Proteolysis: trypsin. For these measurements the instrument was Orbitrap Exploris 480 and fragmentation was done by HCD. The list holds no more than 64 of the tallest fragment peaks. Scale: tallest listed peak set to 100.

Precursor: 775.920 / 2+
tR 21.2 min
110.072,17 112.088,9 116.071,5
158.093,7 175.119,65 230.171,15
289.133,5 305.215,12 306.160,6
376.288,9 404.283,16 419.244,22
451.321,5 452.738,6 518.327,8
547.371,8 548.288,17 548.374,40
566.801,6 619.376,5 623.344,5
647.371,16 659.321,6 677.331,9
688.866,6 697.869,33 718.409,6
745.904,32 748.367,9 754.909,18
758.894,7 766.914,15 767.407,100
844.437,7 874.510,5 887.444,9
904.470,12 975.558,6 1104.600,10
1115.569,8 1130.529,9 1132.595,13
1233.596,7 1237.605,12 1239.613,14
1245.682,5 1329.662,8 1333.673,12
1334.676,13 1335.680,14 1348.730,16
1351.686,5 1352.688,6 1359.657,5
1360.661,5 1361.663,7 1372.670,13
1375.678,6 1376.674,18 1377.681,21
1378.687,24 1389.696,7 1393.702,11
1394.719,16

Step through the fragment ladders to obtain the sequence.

The precursor m/z of 775.920 at charge 2+ translates to a neutral mass of 1549.825 Da.

Series: y; read from: C-terminus; start: water plus a proton (19.018):
y1 175.119: +156.101 = R
y2 306.160: +131.041 = M
y3 419.244: +113.084 = L/I
y4 548.288: +129.044 = E
y5 677.331: +129.043 = E
y7 904.470: +227.139 = a mass that would fit A + R, or L/I + N, or Q + V
Taking the last y ion from MH+ leaves 646.36 = an open gap

b ions, from the N-terminus, starting at a proton (1.007):
b1 404.283: +403.276 = V with the terminal +304.21
b2 518.327: +114.044 = N
b3 647.371: +129.044 = E
b4 718.409: +71.038 = A
b5 874.510: +156.101 = R
b7 1132.595: +258.085 = tentatively E + E
b8 1245.682: +113.087 = L/I
Remaining mass between the last b ion and MH+ - H2O: 287.14 = a mass that would fit M + R, or T + W

For the matched peptide, [TMTpro]-VNEAREELMR, the calculated mass is 1549.821 Da. Caveat: nothing in these steps tells L from I.

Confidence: 0.99
Fragment ions: y1 175.12; y2 306.16; y3 419.24; y4 548.29; y5 677.33; y7 904.47; y7++ 452.74; b1 404.28; b2 518.33; b3 647.37; b4 718.41; b5 874.51; b7 1132.60; b7++ 566.80; b8 1245.68; b8++ 623.34; b9++ 688.87; y1-NH3 158.09; y2-NH3 289.13; y5-H2O 659.32; y7-NH3 887.44; y9-NH3 1130.53; b7-NH3 1115.57; a1 376.29; a3 619.38; a7 1104.60; prec-H2O++ 766.91; prec-NH3++ 767.41; R-NH3 immonium 112.09; tag ion 305.22